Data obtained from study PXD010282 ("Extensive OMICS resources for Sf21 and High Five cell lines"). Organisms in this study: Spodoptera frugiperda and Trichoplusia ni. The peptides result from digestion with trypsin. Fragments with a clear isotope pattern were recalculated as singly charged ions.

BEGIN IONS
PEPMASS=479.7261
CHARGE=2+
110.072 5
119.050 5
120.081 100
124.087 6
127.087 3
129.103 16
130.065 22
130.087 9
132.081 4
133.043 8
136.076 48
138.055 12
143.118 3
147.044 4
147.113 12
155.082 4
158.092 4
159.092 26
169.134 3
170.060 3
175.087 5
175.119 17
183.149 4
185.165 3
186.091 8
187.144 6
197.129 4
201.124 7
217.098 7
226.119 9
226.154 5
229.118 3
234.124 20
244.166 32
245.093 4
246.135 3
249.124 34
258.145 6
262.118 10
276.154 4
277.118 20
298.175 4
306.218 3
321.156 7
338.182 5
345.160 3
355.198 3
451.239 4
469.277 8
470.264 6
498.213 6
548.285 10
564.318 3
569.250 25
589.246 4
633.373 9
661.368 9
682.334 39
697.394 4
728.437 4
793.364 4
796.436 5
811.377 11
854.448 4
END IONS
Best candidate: FEIAC[+57.0215]YR
Certainty: 99%
Modifications: carbamidomethylation on C5; Calculated mass: 957.4378 Da; Error: -0.2 ppm; Intensity explained: 48%; Bond coverage: 6 of 6; Observed mass: 957.438 Da; Residues the ladder does not order: none
Assigned peaks: {"175.119": "y1+", "338.182": "y2+", "498.213": "y3+", "569.250": "y4+", "682.334": "y5+", "811.377": "y6+", "277.118": "b2+", "158.092": "y1-NH3+", "321.156": "y2-NH3+", "793.364": "y6-H2O+", "249.124": "a2+", "345.160": "int IAC[+57.0215]", "120.081": "imm(F)", "133.043": "imm(C(cam))", "136.076": "imm(Y)"}